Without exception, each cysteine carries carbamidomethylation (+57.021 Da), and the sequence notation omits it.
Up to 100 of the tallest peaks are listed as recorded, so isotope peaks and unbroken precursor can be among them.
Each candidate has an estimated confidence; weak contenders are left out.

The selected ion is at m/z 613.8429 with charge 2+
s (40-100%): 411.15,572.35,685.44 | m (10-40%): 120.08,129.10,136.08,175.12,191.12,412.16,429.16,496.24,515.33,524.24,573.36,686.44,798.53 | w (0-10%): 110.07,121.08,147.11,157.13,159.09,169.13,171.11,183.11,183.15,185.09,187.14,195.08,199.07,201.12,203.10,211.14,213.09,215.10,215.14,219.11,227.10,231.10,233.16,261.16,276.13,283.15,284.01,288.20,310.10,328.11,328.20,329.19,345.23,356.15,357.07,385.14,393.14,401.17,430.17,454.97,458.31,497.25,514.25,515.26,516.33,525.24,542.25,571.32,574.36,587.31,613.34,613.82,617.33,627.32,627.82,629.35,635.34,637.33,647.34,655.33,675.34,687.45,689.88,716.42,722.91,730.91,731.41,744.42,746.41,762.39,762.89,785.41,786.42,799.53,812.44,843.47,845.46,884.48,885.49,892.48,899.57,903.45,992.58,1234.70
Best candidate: (pyro)-QSETILGGLGLR
How sure: high
PTMs: cyclisation to pyroglutamate on the N-terminus | Monoisotopic mass: 1225.6667 Da | Error: +3.7 ppm | Share of listed intensity explained: 67%
Peak labels:
int(LG) 171.11
y1 175.12
int(TI-CO) 187.14
b2 199.07
int(ET-CO) 203.10
int(ET-H2O) 213.09
int(TI) 215.14
int(ET) 231.10
y2 288.20
b3-H2O 310.10
b3 328.11
y3-NH3 328.20
y3 345.23
a4 401.17
b4-H2O 411.15
b4-H2O M+1 412.16
b4 429.16
b4 M+1 430.17
y4 458.31
a5 514.25
a5 M+1 515.26
y5 515.33
y5 M+1 516.33
b5-H2O 524.24
b5-H2O M+1 525.24
b5 542.25
y6 572.35
y6 M+1 573.36
y6 M+2 574.36
b6-H2O 637.33
b6 655.33
y7 685.44
y7 M+1 686.44
y7 M+2 687.45
y8 798.53
y8 M+1 799.53
y9 899.57

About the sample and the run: Origin (species): Homo sapiens. MS/MS fragmentation: HCD.